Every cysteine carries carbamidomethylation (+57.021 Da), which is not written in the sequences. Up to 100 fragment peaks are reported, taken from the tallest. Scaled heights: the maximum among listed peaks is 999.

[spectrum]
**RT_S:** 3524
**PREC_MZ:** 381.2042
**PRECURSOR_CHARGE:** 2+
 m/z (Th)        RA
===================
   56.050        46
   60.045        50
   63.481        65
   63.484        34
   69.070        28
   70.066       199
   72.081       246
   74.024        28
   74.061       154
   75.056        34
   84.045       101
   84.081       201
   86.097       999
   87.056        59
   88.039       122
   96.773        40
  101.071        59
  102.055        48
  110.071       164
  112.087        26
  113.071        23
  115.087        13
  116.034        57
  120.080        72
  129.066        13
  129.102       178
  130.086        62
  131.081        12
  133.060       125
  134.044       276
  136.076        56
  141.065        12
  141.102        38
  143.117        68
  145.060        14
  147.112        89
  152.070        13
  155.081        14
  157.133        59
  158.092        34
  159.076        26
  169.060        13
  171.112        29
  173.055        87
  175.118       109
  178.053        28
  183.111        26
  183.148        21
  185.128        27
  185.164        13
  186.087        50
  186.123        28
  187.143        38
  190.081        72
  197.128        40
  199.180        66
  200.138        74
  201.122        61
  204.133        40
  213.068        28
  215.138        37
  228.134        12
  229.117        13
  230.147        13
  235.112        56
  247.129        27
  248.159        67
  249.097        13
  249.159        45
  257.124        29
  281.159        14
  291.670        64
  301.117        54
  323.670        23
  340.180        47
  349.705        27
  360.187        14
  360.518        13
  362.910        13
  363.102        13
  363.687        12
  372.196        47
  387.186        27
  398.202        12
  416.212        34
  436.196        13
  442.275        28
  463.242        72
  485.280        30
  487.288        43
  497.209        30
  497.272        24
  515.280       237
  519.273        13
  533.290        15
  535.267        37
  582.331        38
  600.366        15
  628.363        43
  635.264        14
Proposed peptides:
- KTGEVID, probability 60%
- KTGEVLD, probability 25%
- something else, probability 15%
Mass alone cannot separate the I and L versions.
Neutral mass: 760.394 Da
Matched peaks for the first candidate:
| m/z | ion |
|---|---|
| 72.081 | imm V |
| 74.061 | imm T |
| 84.045 | imm E-H2O |
| 84.081 | imm K-NH3 |
| 86.097 | imm L/I |
| 88.039 | imm D |
| 102.055 | imm E |
| 116.034 | y_1-H2O |
| 134.044 | y_1 |
| 229.117 | y_2-H2O |
| 230.147 | b_2 |
| 247.129 | y_2 |
| 372.196 | precursor-H2O++ |
| 387.186 | internal-TGEV |
| 398.202 | b_4-H2O |
| 416.212 | b_4 |
| 487.288 | a_5 |
| 497.272 | b_5-H2O |
| 515.280 | b_5 |
| 600.366 | a_6 |
| 628.363 | b_6 |

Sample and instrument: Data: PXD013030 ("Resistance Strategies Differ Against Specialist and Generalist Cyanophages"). Recorded for this sample: organism: Synechococcus; treatment: cyanophage infection. The proteins were cleaved with trypsin. Fragmentation: HCD; instrument: Q Exactive.